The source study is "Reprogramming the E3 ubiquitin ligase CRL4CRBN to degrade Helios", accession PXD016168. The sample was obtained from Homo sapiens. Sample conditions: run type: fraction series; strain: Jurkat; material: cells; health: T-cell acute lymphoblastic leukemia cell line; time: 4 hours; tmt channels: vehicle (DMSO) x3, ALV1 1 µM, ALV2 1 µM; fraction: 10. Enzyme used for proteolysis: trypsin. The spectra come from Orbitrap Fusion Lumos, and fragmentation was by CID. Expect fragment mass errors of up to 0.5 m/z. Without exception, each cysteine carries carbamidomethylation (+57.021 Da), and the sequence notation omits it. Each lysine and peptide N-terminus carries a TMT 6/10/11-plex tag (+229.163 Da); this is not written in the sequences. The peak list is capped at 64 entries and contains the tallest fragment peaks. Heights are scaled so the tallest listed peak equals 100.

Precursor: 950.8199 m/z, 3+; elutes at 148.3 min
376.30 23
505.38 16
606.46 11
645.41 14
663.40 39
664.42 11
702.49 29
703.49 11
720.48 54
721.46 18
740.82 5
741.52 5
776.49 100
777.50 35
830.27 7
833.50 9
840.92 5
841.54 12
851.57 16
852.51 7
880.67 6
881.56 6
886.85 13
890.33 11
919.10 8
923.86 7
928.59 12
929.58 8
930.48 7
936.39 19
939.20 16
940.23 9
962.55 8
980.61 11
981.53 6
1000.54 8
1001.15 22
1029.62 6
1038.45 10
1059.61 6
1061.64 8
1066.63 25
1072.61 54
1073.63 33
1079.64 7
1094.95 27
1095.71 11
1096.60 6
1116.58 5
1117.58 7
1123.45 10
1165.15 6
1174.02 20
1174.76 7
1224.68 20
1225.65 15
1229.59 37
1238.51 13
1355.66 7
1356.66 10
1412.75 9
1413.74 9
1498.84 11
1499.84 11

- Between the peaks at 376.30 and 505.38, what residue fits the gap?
  Here the gap is 129.08, a match for glutamate (E) with its residue mass of 129.04.

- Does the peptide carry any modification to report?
  Yes, the peptide bears oxidation on M2.

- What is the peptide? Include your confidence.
  SM[+15.9949]QALPAQPESLCIVEMGGTEK
Conf.: secure, 99%

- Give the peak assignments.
  776.49: b5, 720.48: y5, 1072.61: b8, 663.40: y4 or b4, 777.50: b5 isotope, 1073.63: b8 isotope, 702.49: y5-H2O, 1094.95: y18++ or b18++, 376.30: y1, 1174.02: b20++, 936.39: b15++, 721.46: y5 isotope, 851.57: y6, 505.38: y2, 645.41: b4-H2O or y4-H2O, 886.85: b14++, 1238.51: b21++, 841.54: y13++, 703.49: y5-H2O isotope, 606.46: y3, 1499.84: b12 isotope, 890.33: y14++, 1498.84: b12, 980.61: y7, 1038.45: y17++, 1123.45: b19++, 833.50: y6-H2O, 1000.54: b16++, 962.55: y7-H2O, 1061.64: y8-H2O, 1079.64: y8, 852.51: y6 isotope, 1174.76: y9-H2O, 981.53: y7 isotope

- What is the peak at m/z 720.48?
  The peak at m/z 720.48 comes from y5, that is, the last 5 residues (GGTEK), charge 1+.